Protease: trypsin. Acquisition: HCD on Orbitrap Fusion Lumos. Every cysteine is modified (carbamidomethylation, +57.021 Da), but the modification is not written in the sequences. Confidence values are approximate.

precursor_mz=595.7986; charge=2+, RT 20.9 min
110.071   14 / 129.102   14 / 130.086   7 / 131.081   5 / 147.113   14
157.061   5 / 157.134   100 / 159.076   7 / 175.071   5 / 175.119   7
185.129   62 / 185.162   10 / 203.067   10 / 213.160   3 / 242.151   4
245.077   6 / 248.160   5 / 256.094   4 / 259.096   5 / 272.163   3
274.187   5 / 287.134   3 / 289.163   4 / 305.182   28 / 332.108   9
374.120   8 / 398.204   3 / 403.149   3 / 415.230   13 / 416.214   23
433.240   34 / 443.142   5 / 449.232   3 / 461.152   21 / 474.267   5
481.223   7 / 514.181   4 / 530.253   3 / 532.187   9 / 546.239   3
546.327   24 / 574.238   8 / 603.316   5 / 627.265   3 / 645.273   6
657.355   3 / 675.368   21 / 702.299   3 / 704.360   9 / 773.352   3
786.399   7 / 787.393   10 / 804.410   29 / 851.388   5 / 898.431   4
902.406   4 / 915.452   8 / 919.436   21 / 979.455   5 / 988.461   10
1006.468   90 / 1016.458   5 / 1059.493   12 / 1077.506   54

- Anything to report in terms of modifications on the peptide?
  No, none.

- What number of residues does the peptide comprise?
  The peptide has 11 residues.

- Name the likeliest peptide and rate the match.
    IASDEEIQGTK (prob. 0.99)

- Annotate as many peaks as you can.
  * 129.102 = y1-H2O
* 130.086 = y1-NH3
* 131.081 = AS-CO internal
* 147.113 = y1
* 157.134 = a2
* 159.076 = AS internal
* 175.071 = SD-CO internal
* 185.129 = b2
* 203.067 = SD internal
* 242.151 = IQ internal
* 245.077 = DE internal
* 248.160 = y2
* 272.163 = b3
* 287.134 = QGT internal
* 305.182 = y3
* 332.108 = SDE internal
* 374.120 = DEE internal
* 403.149 = ASDE internal
* 415.230 = y4-H2O
* 416.214 = y4-NH3
* 433.240 = y4
* 461.152 = SDEE internal
* 530.253 = y10-H2O^2
* 546.327 = y5
* 627.265 = b6-H2O
* 645.273 = b6
* 657.355 = y6-H2O
* 675.368 = y6
* 786.399 = y7-H2O
* 804.410 = y7
* 902.406 = y8-NH3
* 919.436 = y8
* 988.461 = y9-H2O
* 1006.468 = y9
* 1059.493 = y10-H2O
* 1077.506 = y10

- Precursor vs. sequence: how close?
  Compared with the calculated m/z (595.7986), the error amounts to 0.0 ppm.

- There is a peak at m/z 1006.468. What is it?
  The ion y9 gives the peak at m/z 1006.468; it corresponds to the last 9 residues (SDEEIQGTK), charge 1+.

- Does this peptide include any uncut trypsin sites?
  No missed cleavages.